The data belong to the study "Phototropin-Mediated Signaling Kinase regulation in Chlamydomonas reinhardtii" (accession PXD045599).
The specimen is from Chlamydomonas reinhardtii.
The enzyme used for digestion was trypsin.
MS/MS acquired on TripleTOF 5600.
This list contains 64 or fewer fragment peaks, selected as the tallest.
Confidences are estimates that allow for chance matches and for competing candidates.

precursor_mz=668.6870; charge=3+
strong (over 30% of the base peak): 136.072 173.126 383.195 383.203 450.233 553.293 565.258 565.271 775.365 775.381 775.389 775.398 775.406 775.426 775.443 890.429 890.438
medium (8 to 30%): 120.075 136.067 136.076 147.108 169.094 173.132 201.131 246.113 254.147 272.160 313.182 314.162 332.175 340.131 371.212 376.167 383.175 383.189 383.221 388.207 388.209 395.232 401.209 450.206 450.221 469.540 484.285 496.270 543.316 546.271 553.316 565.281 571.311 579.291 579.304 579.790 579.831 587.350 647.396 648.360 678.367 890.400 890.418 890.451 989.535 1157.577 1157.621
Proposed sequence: SIAELGIYPAVDPLDSTSR (highly likely, 90%)
Error: +9.0 ppm
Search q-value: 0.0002
Source protein: ATP synthase subunit beta, mitochondrial (ATP2, P38482)
Position in protein: 367-385
Taxon: Chlamydomonas reinhardtii
Observed mass: 2003.039 Da
Order not shown by the fragments: S1-A3, L5-G6, I7-Y8, P9-V11, P13-L14, S16-R19
Ions assigned: y7 = 775.398; b4-H2O = 383.195; a2 = 173.126; y4 = 450.233; b6-H2O = 553.293; y5 = 565.258; b3 = 272.160; b4 = 401.209; b5-H2O = 496.270; y8 = 890.418; y11 = 1157.577; imm. Y = 136.076; b3-H2O = 254.147; y7 2+ = 388.207; a6 = 543.316; b6 = 571.311; y11 2+ = 579.291; y11 2+ M+1 = 579.790